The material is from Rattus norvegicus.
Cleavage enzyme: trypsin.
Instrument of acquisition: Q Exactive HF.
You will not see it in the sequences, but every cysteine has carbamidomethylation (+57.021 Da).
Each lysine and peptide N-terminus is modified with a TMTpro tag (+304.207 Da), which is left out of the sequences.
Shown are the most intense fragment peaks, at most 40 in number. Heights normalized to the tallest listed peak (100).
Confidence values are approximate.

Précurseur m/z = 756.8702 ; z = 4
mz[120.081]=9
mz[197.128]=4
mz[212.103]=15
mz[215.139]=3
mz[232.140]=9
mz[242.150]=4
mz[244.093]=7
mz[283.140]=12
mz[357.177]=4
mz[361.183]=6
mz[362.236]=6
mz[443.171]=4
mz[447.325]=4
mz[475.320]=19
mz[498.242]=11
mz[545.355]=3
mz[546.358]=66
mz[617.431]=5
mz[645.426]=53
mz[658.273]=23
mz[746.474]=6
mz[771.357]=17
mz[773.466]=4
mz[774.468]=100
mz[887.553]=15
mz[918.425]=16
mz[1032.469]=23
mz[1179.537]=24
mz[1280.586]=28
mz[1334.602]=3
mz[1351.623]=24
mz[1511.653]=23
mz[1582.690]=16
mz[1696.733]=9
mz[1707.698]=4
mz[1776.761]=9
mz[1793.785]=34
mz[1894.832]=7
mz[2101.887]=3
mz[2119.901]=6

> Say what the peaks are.
120.081	Imm-F
212.103	int PN
232.140	y2
242.150	int IQ
244.093	int QD
283.140	int PNA
357.177	int IQD
361.183	y3
362.236	b1
443.171	int PNAC
447.325	a2
475.320	b2
498.242	y4
546.358	b3
617.431	a4
645.426	b4
658.273	y5
746.474	a5
771.357	y6
774.468	b5
887.553	b6
918.425	y7
1032.469	y8
1179.537	y9
1280.586	y10
1334.602	y11-NH3
1351.623	y11
1511.653	y12
1582.690	y13
1696.733	y14
1776.761	y15-NH3
1793.785	y15
1894.832	y16
2119.901	y18-H2O

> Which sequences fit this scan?
GIAVEIQDTPNACATFNFLCHEGR
Confidence: high
Next best: none

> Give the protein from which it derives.
NADH dehydrogenase [ubiquinone] 1 alpha subcomplex assembly factor 3 (Ndufaf3, O08776), residues 139 to 162 (other genes whose proteins hold it: 1).

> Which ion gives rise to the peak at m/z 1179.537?
That's y9 at m/z 1179.537, in other words the last 9 residues (FNFLCHEGR), charge 1+.

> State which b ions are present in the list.
b1, b2, b3, b4, b5 and b6.

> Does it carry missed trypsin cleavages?
It has none.